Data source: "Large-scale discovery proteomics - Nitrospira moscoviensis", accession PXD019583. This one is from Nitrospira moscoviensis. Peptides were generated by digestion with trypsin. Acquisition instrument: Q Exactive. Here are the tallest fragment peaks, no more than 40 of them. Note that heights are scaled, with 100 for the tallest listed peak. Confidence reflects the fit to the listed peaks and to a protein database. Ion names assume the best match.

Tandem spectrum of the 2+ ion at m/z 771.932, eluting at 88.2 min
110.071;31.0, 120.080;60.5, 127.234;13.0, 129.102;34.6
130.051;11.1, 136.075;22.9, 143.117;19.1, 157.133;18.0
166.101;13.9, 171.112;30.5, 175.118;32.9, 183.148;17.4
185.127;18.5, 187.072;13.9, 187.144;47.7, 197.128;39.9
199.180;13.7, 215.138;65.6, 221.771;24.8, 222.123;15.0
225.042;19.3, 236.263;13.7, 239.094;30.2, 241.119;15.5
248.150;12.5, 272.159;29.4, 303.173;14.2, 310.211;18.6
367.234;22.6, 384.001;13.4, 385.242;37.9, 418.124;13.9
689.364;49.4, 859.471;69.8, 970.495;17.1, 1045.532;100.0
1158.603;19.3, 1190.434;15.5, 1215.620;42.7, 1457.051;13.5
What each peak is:
175.118 y(1)
689.364 y(6)
859.471 y(8)
1045.532 y(10)
1158.603 y(11)
1215.620 y(12)
215.138 b(2)
385.242 b(4)
970.495 y(9)-H2O
197.128 b(2)-H2O
310.211 b(3)-H2O
367.234 b(4)-H2O
187.144 a(2)
143.117 internal-IG-CO
171.112 internal-IG
187.072 internal-GE
272.159 internal-TIG
Suggested sequence: ITIGLGEGITGWVAR [good]
Modifications: none
Elemental formula: C70H115N19O20
Backbone bonds with an ion: 7 of 14
Organism: Nitrospira moscoviensis
Order not shown by the fragments: I1-T2, G6-E7, G8-I9, T10-A14